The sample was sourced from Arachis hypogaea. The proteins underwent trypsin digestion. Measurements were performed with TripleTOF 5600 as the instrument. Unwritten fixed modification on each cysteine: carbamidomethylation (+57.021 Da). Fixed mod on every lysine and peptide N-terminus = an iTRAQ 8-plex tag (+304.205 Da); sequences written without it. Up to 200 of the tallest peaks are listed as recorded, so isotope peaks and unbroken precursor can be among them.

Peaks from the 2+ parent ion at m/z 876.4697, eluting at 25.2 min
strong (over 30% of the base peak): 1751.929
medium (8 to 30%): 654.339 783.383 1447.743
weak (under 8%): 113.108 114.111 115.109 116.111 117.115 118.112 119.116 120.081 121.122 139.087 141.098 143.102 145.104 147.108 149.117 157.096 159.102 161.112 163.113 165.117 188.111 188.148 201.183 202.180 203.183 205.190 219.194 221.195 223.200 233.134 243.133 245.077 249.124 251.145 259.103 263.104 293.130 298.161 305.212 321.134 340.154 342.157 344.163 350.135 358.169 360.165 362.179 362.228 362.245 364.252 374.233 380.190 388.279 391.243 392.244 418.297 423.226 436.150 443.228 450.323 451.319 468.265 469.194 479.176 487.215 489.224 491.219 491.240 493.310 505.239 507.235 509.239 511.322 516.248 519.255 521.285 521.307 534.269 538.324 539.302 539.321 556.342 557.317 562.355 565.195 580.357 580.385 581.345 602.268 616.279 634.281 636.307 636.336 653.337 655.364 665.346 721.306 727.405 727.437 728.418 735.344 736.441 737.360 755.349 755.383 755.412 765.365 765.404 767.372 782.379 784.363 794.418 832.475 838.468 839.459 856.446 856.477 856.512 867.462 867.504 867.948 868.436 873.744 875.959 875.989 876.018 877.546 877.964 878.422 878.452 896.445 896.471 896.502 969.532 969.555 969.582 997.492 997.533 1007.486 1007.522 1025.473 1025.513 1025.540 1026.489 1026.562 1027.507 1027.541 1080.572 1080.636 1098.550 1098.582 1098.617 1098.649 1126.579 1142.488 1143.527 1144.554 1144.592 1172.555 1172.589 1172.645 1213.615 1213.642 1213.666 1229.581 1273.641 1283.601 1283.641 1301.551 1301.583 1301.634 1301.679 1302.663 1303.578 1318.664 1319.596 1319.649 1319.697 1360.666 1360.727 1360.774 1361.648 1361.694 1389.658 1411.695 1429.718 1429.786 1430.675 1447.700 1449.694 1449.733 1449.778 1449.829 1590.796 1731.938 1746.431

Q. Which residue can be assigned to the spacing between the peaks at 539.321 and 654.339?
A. The residue mass of aspartate (D) is 115.027, which matches the gap of 115.018.

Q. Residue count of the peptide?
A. Length: 9 residues.

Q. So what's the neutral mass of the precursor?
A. Using (m/z − 1.00728) × 2, the mass is 1750.925 Da.

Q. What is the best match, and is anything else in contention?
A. SFDEIEFEK (prob. 99%)

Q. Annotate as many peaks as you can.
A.
- y1, 451.319
- y2, 580.357
- y3, 727.437
- y4, 856.477
- y5, 969.555
- y6, 1098.582
- y7, 1213.642
- b1, 392.244
- b2, 539.321
- b3, 654.339
- b4, 783.383
- b5, 896.471
- b6, 1025.513
- b7, 1172.589
- b8, 1301.634
- y2-H2O, 562.355
- y4-H2O, 838.468
- y4-NH3, 839.459
- y6-H2O, 1080.572
- b2-H2O, 521.307
- b3-H2O, 636.336
- b4-H2O, 765.365
- b5-H2O, 878.452
- b6-H2O, 1007.486
- b8-H2O, 1283.601
- a1, 364.252
- a2, 511.322
- a7, 1144.592
- prec-H2O++, 867.462
- prec-NH3++, 867.948
- prec, 1751.929
- intact tag, 305.212
- reporter ion, 113.108
- reporter ion, 114.111
- reporter ion, 115.109
- reporter ion, 116.111
- reporter ion, 117.115
- reporter ion, 118.112
- reporter ion, 119.116
- reporter ion, 121.122

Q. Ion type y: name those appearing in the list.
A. y1, y2, y3, y4, y5, y6 and y7.

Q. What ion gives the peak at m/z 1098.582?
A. What appears at m/z 1098.582 is y6, namely the last 6 residues (EIEFEK), charge 1+.

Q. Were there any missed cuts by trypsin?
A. Zero missed sites.

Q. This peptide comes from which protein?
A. Gamma carbonic anhydrase 1 (Ahy_B06g086132, A0A444YWV3), residues 221 to 229.